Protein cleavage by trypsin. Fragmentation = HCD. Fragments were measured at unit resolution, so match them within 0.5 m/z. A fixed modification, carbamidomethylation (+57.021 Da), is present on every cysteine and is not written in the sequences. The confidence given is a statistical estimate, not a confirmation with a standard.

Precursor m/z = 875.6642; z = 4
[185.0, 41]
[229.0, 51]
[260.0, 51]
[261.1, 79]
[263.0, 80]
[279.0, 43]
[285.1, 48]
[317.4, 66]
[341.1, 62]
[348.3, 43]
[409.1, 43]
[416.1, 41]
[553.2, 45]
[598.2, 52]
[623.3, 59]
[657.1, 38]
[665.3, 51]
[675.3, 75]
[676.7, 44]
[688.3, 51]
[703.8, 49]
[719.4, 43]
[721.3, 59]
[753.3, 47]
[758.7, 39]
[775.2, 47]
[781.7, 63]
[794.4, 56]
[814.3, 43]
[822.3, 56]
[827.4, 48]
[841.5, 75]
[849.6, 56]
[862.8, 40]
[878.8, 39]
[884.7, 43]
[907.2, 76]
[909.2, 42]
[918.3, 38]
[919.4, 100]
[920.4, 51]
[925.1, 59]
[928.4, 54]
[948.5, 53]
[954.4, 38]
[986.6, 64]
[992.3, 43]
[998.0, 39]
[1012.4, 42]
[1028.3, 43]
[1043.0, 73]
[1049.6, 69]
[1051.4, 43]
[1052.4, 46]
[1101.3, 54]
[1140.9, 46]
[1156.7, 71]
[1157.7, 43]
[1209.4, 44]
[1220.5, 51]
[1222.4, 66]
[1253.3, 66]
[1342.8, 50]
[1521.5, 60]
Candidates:
  CFVEVTEEGTEAAAATGVGDSVVTSLPFHESFR - 90%
Modified residues: only the fixed ones | Molecular formula: C152H231N39O54S | Precursor error: +0.8 ppm | Backbone bonds with an ion: 8 of 32 | Precursor neutral mass: 3498.628 Da | Residues the ladder does not order: C1-G9, T10-G17, V18-D20, S21-V23, T24-L26, H29-E30, S31-R33
Assignments: 409.1 = y3, 675.3 = y5, 822.3 = y6, 862.8 = b17++, 919.4 = y7, 920.4 = y7 iso1, 998.0 = b20++, 1051.4 = b9, 1140.9 = b23++, 1220.5 = y10